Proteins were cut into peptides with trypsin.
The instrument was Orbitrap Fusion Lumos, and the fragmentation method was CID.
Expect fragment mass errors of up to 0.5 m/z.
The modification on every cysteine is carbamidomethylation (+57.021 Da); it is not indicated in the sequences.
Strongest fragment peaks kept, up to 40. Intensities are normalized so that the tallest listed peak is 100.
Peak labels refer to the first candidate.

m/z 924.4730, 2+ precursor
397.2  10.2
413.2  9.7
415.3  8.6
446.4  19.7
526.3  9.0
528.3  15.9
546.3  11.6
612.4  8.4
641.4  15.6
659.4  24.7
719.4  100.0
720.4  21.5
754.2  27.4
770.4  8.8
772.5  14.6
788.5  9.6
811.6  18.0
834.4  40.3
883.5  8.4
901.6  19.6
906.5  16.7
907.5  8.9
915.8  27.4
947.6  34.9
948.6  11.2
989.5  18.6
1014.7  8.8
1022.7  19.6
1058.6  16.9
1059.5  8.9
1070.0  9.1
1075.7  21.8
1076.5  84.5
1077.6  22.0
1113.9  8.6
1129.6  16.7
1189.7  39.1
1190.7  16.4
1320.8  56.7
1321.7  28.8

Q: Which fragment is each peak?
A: 446.4 (y4), 528.3 (b5), 641.4 (b6-H2O), 659.4 (b6), 719.4 (y7), 720.4 (y7 isotope), 754.2 (y14++), 772.5 (b7), 811.6 (y15++), 834.4 (y8), 883.5 (b8-H2O), 901.6 (b8), 915.8 (precursor-H2O++), 947.6 (y9), 948.6 (y9 isotope), 1014.7 (b9), 1058.6 (y10-H2O), 1076.5 (y10), 1077.6 (y10 isotope), 1129.6 (b10), 1189.7 (y11), 1190.7 (y11 isotope), 1320.8 (y12), 1321.7 (y12 isotope)

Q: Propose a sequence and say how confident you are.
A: IIDSVMIELDGTDNKGK
Confidence: 0.99

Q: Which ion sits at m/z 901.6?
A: m/z 901.6 is assigned as b8, that is, the first 8 residues (IIDSVMIE), charge 1+.